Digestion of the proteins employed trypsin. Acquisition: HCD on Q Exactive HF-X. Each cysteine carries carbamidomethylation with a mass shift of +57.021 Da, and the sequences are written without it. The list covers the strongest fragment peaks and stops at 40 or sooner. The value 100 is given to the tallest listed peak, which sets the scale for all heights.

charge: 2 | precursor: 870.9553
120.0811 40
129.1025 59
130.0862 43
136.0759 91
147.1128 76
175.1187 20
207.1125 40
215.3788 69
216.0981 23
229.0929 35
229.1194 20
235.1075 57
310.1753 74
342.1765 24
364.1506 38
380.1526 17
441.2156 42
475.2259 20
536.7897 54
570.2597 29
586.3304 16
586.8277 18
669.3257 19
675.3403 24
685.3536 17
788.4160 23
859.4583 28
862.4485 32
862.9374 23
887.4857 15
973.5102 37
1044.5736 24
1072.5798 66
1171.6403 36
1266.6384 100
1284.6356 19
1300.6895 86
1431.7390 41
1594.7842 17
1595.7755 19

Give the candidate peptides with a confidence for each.
RLPIYTDNVVEMYK
ID confidence: 0.99
Runners-up: none

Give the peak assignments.
129.1025 -> y1-H2O | 130.0862 -> y1-NH3 | 136.0759 -> immonium Y | 147.1128 -> y1 | 229.1194 -> int(VE) | 310.1753 -> y2 | 441.2156 -> y3 | 536.7897 -> b9^2+ | 570.2597 -> y4 | 586.3304 -> b10^2+ | 586.8277 -> b10^2+ iso1 | 669.3257 -> y5 | 859.4583 -> b7 | 862.4485 -> parent-NH3^2+ | 973.5102 -> b8 | 1072.5798 -> b9 | 1171.6403 -> b10 | 1300.6895 -> b11 | 1431.7390 -> b12 | 1594.7842 -> b13 | 1595.7755 -> b13 iso1

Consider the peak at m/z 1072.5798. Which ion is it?
m/z: 1072.5798 | Ion: b9 | Description: the first 9 residues (RLPIYTDNV), charge 1+

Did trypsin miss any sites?
1, on the C-terminal side of R1.

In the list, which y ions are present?
y1, y2, y3, y4 and y5.